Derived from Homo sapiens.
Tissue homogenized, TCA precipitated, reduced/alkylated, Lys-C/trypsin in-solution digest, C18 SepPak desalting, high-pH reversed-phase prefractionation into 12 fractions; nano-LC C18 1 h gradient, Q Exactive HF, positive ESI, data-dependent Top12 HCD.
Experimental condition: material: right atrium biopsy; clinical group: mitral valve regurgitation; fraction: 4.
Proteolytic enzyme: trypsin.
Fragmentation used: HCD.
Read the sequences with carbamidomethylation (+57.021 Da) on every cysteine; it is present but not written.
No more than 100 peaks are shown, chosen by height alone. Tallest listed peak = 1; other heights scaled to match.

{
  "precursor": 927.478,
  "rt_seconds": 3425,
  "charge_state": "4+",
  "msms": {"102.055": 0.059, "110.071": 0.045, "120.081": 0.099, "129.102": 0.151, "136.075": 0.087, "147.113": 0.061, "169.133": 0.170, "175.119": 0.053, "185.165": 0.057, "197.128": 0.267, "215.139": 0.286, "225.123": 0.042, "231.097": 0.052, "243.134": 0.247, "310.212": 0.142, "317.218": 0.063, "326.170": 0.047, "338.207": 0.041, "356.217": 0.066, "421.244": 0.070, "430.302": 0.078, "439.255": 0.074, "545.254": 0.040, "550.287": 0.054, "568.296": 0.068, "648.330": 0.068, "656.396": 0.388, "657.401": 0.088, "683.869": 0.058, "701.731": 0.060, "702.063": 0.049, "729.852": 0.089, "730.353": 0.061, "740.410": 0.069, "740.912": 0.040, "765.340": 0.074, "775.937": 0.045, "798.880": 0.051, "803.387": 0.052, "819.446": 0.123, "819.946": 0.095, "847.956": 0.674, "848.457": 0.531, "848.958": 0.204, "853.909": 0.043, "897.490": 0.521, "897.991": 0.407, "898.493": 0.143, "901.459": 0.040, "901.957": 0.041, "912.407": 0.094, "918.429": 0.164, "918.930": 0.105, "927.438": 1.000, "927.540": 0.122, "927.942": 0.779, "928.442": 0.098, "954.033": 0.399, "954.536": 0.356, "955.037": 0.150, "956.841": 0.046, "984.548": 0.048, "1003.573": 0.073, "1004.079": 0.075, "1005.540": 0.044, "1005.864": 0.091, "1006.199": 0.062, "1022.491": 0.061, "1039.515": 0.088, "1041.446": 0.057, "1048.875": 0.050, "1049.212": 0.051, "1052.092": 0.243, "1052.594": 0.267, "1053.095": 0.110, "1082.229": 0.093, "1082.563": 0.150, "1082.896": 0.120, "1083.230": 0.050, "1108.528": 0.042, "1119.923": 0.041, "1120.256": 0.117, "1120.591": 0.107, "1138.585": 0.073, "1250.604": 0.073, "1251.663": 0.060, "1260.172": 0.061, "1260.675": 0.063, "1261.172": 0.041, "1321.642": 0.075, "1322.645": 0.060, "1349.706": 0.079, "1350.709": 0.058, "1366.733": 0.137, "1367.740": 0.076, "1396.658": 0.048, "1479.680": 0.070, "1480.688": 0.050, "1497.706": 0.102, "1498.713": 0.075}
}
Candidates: unknown